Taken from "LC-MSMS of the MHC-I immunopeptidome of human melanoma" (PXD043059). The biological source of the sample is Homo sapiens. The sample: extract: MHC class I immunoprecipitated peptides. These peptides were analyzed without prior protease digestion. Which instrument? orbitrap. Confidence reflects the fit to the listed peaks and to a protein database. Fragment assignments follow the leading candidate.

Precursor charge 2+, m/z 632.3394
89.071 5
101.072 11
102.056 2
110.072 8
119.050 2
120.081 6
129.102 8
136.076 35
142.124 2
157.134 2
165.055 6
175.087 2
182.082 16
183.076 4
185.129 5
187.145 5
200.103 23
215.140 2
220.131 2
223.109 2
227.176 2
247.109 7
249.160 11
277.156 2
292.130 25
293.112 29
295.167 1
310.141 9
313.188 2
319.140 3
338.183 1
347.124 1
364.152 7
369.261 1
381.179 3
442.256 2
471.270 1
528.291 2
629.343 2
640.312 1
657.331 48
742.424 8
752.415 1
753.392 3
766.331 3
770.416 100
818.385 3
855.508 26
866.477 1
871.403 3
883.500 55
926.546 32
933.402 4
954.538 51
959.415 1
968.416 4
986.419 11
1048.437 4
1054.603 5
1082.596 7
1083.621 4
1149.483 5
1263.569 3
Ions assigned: 101.07 is Imm-Q, 102.06 is Imm-E, 136.08 is Imm-Y, 157.13 is internal LA-CO, 182.08 is y1, 185.13 is internal LA, 200.10 is internal AQ, 227.18 is internal LL, 292.13 is y2-H2O, 293.11 is y2-NH3, 310.14 is y2, 313.19 is internal LAQ, 364.15 is y3-NH3, 381.18 is y3, 442.26 is b8^2+, 471.27 is b4, 528.29 is b5, 640.31 is b6-NH3, 657.33 is b6, 742.42 is a7, 752.42 is b7-H2O, 753.39 is b7-NH3, 770.42 is b7, 855.51 is a8, 866.48 is b8-NH3, 883.50 is b8, 926.55 is a9, 954.54 is b9, 1054.60 is a10, 1082.60 is b10
Putative IDs:
- RVTNGELLAQY [0.99]
Formula: C55H90N16O18 | Calculated mass: 1262.6619 Da | Error: +1.9 ppm | Share of listed intensity explained: 80% | Bonds covered: 7 of 10 | Species: Homo sapiens | Order not fixed by the main ion series: R1-N4